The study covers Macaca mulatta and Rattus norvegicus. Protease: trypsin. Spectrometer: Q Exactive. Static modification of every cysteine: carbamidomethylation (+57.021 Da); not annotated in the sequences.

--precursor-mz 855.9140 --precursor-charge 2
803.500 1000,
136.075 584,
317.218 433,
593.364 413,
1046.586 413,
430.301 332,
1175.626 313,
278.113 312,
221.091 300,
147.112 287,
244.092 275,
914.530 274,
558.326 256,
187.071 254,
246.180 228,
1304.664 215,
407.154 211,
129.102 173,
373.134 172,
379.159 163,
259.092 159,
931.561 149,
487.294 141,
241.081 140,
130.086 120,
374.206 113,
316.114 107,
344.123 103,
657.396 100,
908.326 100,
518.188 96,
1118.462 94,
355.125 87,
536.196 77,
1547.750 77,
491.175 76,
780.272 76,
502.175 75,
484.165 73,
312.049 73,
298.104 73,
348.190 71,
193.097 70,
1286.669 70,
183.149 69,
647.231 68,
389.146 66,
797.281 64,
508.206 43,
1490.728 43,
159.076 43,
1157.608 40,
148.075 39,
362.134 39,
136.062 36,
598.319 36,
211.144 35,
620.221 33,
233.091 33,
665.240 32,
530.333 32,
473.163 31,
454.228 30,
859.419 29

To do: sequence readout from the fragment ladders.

Precursor record: m/z 855.9140 | charge 2+ | neutral mass 1709.813 Da.

The y-ion series, read from the C-terminus, with a start of 19.018 (water plus a proton):
y1 147.112: +128.094 = K
y2 246.180: +99.068 = V
y3 317.218: +71.038 = A
y4 430.301: +113.083 = L/I
y5 593.364: +163.063 = Y
y7 803.500: +210.136 = a gap consistent with L/I + P
y8 931.561: +128.061 = Q
y9 1046.586: +115.025 = D
y10 1175.626: +129.040 = E
y11 1304.664: +129.038 = E
y? 1490.728: +186.064 = a gap consistent with W, or A + D, or E + G
y? 1547.750: +57.022 = G
From the final y ion to the whole peptide (MH+): 163.07 = Y

The b ions, taken from the N-terminus, build up from a proton (1.007):
b2 221.091: +220.084 = a gap consistent with G + Y
b3 278.113: +57.022 = G
b4 407.154: +129.041 = E
b5 536.196: +129.042 = E
b6 665.240: +129.044 = E
b7 780.272: +115.032 = D
b8 908.326: +128.054 = Q
b10 1118.462: +210.136 = a gap consistent with L/I + P

Putting the steps together: YGGEEEDQ[210.136 Da]YLAVK. This is not a full sequence. I and L are not distinguished.

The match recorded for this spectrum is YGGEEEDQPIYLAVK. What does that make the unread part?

210.136: PI, 210.137 by calculation
The peptide's calculated mass is 1709.815 Da.

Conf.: high
Assignments: y1-H2O = 129.102, y1-NH3 = 130.086, imm. Y = 136.075, y1 = 147.112, GE-CO internal = 159.076, PI-CO internal = 183.149, GE internal = 187.071, a2 = 193.097, PI internal = 211.144, b2 = 221.091, EE-H2O internal = 241.081, DQ internal = 244.092, y2 = 246.180, EE internal = 259.092, b3 = 278.113, GEE-H2O internal = 298.104, GEE internal = 316.114, y3 = 317.218, YLA internal = 348.190, EDQ-H2O internal = 355.125, EDQ internal = 373.134, PIY internal = 374.206, a4 = 379.159, b4-H2O = 389.146, b4 = 407.154, y4 = 430.301, DQPI internal = 454.228, EEDQ internal = 502.175, a5 = 508.206, b5-H2O = 518.188, b5 = 536.196, PIYLA internal = 558.326, y5 = 593.364, b6-H2O = 647.231, PIYLAV internal = 657.396, b6 = 665.240, b7 = 780.272, y7 = 803.500, b8 = 908.326, y8-NH3 = 914.530, y8 = 931.561, y9 = 1046.586, b10 = 1118.462, y10-H2O = 1157.608, y10 = 1175.626, y11-H2O = 1286.669, y11 = 1304.664, y13 = 1490.728, y14 = 1547.750